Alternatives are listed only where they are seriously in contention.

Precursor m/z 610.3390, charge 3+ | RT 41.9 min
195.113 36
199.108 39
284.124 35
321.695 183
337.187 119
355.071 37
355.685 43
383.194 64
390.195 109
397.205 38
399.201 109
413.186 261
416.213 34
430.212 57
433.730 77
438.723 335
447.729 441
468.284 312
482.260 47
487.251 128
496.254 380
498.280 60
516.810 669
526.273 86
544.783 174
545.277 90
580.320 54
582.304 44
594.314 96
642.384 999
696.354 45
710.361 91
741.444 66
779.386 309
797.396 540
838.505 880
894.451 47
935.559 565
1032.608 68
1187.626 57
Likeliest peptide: TPVHFQSPPPVPGEVLK (0.99)
Chemical formula: C86H133N21O23 | Theoretical neutral mass: 1827.9883 Da | Error: +3.7 ppm | Bond coverage: 8 of 16 | Organism: Homo sapiens | Measured neutral mass: 1827.995 Da
Assigned peaks: 642.38 y6; 321.70 y6 2+; 838.51 y8; 935.56 y9; 468.28 y9 2+; 1032.61 y10; 516.81 y10 2+; 199.11 b2; 582.30 b5; 710.36 b6; 355.69 b6 2+; 797.40 b7; 399.20 b7 2+; 894.45 b8; 447.73 b8 2+; 496.25 b9 2+; 544.78 b10 2+; 1187.63 b11; 594.31 b11 2+; 779.39 b7-H2O; 390.20 b7-H2O 2+; 438.72 b8-H2O 2+; 487.25 b9-H2O 2+; 195.11 int(PP); 284.12 int(PGE); 383.19 int(VPGE)

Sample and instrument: The sample material stems from Homo sapiens. Frag. method: HCD.